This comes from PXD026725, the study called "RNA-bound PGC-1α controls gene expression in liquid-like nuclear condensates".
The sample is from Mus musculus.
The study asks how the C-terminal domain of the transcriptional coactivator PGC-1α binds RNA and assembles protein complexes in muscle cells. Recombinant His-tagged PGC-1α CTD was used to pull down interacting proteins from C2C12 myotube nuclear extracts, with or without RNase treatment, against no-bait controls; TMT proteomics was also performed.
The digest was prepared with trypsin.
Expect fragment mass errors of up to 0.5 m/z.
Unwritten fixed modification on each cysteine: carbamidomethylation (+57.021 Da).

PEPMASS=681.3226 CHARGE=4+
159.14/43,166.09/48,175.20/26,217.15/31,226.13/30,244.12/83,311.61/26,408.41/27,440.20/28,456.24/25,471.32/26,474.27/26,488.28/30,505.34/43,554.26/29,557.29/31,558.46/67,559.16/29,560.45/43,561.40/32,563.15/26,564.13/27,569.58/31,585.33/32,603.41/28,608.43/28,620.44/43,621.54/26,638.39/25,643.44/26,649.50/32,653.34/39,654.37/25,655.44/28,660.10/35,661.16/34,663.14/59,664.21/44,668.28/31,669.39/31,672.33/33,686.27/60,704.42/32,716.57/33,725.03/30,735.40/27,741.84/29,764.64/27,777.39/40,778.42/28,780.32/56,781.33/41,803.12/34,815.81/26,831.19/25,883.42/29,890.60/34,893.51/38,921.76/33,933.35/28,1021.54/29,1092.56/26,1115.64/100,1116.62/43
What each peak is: immonium W 159.14; b2 217.15; y2-H2O 226.13; y2 244.12; b4-H2O 456.24; b4 474.27; y4-NH3 488.28; y4 505.34; b5 603.41; y5 620.44; b6 704.42; y12++ 725.03; y6 780.32; b14++ 815.81; y7 893.51; y15++ 933.35; y8 1021.54; y9 1092.56
Rank 1: ESKEETPGTEWEKVAQLCDFNPK
Confidence: 0.99
Close rivals: none
Mass error: +0.8 ppm
Intensity explained: 29%
Cleavages seen: 13 of 22
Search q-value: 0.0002
Source protein: Clathrin light chain B (Cltb, Q6IRU5)
Residues: 182-204
Taxon: Mus musculus
Stretches of unproven order: E1-S2, K3-E4, P7-G8, T9-W11, E12-V14, F20-N21, P22-K23